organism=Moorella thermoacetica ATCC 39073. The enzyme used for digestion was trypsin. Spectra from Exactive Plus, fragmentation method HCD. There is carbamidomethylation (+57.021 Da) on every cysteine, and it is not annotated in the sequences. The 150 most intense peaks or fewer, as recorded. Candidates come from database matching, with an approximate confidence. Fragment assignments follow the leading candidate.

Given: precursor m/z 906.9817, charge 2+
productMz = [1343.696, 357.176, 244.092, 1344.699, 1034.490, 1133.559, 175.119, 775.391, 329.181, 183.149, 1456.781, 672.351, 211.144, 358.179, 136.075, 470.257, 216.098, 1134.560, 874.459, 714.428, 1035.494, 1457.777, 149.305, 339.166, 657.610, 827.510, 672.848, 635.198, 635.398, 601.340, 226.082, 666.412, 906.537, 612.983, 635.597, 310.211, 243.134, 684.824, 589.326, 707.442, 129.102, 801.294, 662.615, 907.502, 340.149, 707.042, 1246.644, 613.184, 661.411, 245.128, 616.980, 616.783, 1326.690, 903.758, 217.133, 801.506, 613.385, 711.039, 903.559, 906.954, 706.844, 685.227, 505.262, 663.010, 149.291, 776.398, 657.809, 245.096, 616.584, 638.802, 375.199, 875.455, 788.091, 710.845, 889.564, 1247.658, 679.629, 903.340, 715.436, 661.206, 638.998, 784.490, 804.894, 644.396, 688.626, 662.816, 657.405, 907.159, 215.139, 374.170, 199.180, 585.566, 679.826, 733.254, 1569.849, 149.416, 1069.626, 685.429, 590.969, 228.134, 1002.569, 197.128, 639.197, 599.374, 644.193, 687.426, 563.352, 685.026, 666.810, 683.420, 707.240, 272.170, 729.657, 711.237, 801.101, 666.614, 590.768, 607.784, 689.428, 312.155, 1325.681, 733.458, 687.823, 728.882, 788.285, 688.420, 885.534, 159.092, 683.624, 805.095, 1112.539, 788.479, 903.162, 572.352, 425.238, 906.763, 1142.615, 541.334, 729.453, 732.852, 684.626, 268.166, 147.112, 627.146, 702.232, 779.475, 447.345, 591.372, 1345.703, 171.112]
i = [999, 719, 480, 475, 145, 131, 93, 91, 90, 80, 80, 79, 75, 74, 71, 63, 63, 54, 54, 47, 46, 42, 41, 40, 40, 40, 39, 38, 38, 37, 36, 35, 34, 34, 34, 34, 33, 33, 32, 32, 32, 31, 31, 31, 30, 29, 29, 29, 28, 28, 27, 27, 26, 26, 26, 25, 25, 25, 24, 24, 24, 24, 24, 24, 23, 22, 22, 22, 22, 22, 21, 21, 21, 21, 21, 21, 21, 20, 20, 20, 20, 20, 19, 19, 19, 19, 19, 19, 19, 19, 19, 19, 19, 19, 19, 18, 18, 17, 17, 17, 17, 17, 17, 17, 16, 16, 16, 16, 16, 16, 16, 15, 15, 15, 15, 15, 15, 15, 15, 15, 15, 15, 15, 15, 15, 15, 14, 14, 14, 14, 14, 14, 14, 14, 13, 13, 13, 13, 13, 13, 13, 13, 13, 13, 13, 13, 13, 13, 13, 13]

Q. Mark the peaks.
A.
1343.696  y12
357.176  b3
244.092  b2
1344.699  y12+i
1034.490  y9
1133.559  y10
175.119  y1
775.391  y7
329.181  a3
183.149  internal-LP-CO
1456.781  y13
672.351  y12^2
211.144  internal-LP
358.179  b3+i
470.257  b4
216.098  a2
1134.560  y10+i
874.459  y8
1035.494  y9+i
1457.777  y13+i
339.166  b3-H2O
672.848  y12^2+i
226.082  b2-H2O
310.211  internal-PIV
243.134  internal-EL
589.326  y5
340.149  b3-NH3
1246.644  y11
776.398  y7+i
245.096  b2+i
375.199  y3
875.455  y8+i
1247.658  y11+i
215.139  internal-TL
1569.849  y14
197.128  internal-TL-H2O
1325.681  b12
1345.703  y12+2i

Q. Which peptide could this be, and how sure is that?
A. NELLPIVCVGETLAER
Estimated probability: 0.99

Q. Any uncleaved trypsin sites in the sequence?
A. No.

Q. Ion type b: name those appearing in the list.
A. b2, b3, b4 and b12.

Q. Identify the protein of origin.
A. Triosephosphate isomerase (tpiA, Q2RLU0), residues 118 to 133; the same sequence is also encoded elsewhere (other genes: 1).